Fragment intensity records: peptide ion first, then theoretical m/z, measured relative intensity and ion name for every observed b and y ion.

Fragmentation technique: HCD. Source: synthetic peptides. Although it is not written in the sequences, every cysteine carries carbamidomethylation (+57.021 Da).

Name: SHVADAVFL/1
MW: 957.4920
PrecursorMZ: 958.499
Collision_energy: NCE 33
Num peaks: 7
225.098 92 b2
324.167 73 b3
395.204 22 b4
510.231 38 b5
581.268 100 b6
680.336 48 b7
827.405 8 b8

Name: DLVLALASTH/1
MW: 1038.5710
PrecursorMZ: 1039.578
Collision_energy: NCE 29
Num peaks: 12
156.077 49 y1
229.118 27 b2
257.124 35 y2
328.187 66 b3
344.156 72 y3
415.194 70 y4
441.271 31 b4
512.308 100 b5
528.278 40 y5
599.315 31 y6
625.392 41 b6
696.429 33 b7

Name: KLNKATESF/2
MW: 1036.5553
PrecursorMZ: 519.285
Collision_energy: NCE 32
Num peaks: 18
166.086 91 y1
242.186 8 b2
253.118 100 y2
328.708 3 b6++
356.229 15 b3
382.161 4 y3
393.229 10 b7++
436.745 31 b8++
483.209 5 y4
484.324 16 b4
554.246 3 y5
555.361 11 b5
656.409 12 b6
682.341 15 y6
785.452 45 b7
796.384 61 y7
872.484 31 b8
909.468 51 y8

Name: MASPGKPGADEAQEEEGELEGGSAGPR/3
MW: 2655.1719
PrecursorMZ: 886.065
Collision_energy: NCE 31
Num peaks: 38
175.119 3 y1
203.085 22 b2
272.172 6 y2
290.117 20 b3
329.193 15 y3
400.230 8 y4
444.191 2 b5
487.262 9 y5
521.237 1 b11++
544.284 18 y6
556.756 3 b12++
572.286 5 b6
601.305 100 y7
620.785 3 b13++
685.306 3 b14++
730.348 82 y8
749.828 2 b15++
814.349 1 b16++
842.860 2 b17++
843.432 66 y9
907.381 2 b18++
912.424 4 b10
972.474 19 y10
1029.496 73 y11
1041.467 5 b11
1042.954 5 y21++
1107.001 1 y22++
1112.504 12 b12
1135.512 2 y23++
1158.539 33 y12
1184.038 6 y24++
1240.563 7 b13
1241.537 5 b26++
1287.581 23 y13
1369.605 5 b14
1416.624 15 y14
1498.648 2 b15
1544.682 2 y15

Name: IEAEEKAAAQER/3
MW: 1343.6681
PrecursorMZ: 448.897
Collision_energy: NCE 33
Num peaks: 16
175.119 12 y1
243.134 23 b2
304.162 5 y2
314.171 2 b3
387.217 17 y7++
432.220 10 y3
451.738 12 y8++
503.257 31 y4
516.259 9 y9++
551.778 48 y10++
574.294 59 y5
616.299 39 y11++
645.331 100 y6
773.426 29 y7
902.469 22 y8
1031.512 4 y9

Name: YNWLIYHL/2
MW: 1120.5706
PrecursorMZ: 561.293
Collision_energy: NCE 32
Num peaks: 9
132.102 5 y1
269.161 100 y2
278.114 58 b2
432.224 65 y3
464.193 13 b3
545.308 46 y4
658.392 40 y5
844.472 36 y6
958.515 12 y7

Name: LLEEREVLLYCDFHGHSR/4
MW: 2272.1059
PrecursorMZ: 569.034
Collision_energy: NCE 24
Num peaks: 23
227.175 16 b2
356.218 1 b3
370.683 3 y6++
385.706 1 b6++
393.498 2 y9+++
431.193 3 y10+++
435.240 8 b7++
456.231 2 y4
468.887 1 y11+++
491.782 4 b8++
508.212 7 y8++
548.324 4 b9++
589.743 26 y9++
639.972 10 y15+++
646.285 23 y10++
682.987 100 y16+++
702.828 12 y11++
720.681 30 y17+++
740.359 7 y6
752.362 1 y12++
770.404 3 b6
869.473 8 b7
982.557 6 b8

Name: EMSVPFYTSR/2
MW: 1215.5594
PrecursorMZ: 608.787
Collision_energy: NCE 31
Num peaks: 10
175.119 3 y1
261.090 6 b2
348.122 6 b3
363.199 2 y3
385.695 12 y6++
526.262 6 y4
673.330 6 y5
770.383 100 y6
869.452 4 y7
956.484 18 y8

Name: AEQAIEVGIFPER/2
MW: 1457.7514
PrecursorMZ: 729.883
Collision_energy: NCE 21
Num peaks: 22
175.119 3 y1
201.087 9 b2
304.162 1 y2
329.146 27 b3
400.183 56 b4
401.214 60 y3
513.267 46 b5
548.283 74 y4
629.843 29 y11++
642.309 32 b6
661.367 19 y5
694.364 3 y12++
718.388 100 y6
741.378 39 b7
798.399 19 b8
817.457 41 y7
911.483 27 b9
946.499 71 y8
1058.552 15 b10
1059.583 32 y9
1130.620 18 y10
1258.679 4 y11

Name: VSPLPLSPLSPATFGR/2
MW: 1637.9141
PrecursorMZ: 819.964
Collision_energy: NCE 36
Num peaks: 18
175.119 2 y1
187.108 3 b2
232.140 2 y2
284.160 5 b3
379.209 2 y3
397.245 5 b4
473.261 5 y9++
516.777 3 y10++
621.846 4 y12++
648.346 23 y6
735.378 19 y7
848.462 7 y8
945.515 82 y9
1032.547 49 y10
1145.631 12 y11
1242.684 100 y12
1355.768 4 y13
1452.821 2 y14